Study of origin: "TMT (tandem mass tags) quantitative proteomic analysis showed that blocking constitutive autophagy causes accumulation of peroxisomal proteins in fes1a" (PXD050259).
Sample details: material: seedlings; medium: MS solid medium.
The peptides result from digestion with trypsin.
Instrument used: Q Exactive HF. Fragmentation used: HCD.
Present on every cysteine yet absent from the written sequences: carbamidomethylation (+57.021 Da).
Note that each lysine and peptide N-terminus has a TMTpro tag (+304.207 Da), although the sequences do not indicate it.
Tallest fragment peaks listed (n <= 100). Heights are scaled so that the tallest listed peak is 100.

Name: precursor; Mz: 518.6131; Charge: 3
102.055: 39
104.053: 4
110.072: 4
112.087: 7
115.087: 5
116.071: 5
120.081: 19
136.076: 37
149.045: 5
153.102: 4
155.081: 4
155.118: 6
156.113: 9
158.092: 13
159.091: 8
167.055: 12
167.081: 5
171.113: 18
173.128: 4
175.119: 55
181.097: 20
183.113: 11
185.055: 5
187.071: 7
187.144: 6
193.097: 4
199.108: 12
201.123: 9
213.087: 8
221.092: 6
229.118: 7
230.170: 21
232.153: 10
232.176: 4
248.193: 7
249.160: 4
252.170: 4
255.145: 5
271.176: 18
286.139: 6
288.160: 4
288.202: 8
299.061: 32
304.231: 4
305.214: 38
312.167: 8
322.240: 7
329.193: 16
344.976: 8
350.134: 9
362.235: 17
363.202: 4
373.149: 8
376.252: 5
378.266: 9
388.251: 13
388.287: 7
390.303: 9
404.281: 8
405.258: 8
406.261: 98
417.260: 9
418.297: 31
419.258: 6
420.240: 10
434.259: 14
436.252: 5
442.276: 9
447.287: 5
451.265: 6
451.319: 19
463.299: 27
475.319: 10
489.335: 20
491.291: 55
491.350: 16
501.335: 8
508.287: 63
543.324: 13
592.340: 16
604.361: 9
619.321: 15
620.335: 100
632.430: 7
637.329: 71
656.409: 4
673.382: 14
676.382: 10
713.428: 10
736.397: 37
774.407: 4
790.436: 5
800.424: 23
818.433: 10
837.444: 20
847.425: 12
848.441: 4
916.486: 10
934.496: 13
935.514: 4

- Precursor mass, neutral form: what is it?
  A neutral mass of 1552.817 Da follows from (m/z − 1.00728) × 3.

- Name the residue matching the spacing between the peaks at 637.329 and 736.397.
  The gap comes to 99.068. The residue that fits is valine (V), residue mass 99.068.

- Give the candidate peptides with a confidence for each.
  WEPTVEGYLR
Estimated confidence: 99%

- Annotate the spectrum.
  102.06 is imm E; 112.09 is imm R-NH3; 136.08 is imm Y; 158.09 is y1-NH3; 159.09 is imm W; 171.11 is internal PT-CO; 173.13 is internal TV-CO; 175.12 is y1; 181.10 is internal PT-H2O; 183.11 is internal TV-H2O; 187.07 is internal EG; 193.10 is internal GY-CO; 199.11 is internal PT; 201.12 is internal TV; 221.09 is internal GY; 229.12 is internal VE; 271.18 is y2-NH3; 286.14 is internal VEG; 288.20 is y2; 305.21 is cleaved tag; 350.13 is internal EGY; 451.27 is y3; 463.30 is a1; 491.29 is b1; 508.29 is y4; 592.34 is a2; 619.32 is y5-H2O; 620.34 is b2; 637.33 is y5; 736.40 is y6; 790.44 is a4; 800.42 is b4-H2O; 818.43 is b4; 837.44 is y7; 916.49 is y8-H2O; 934.50 is y8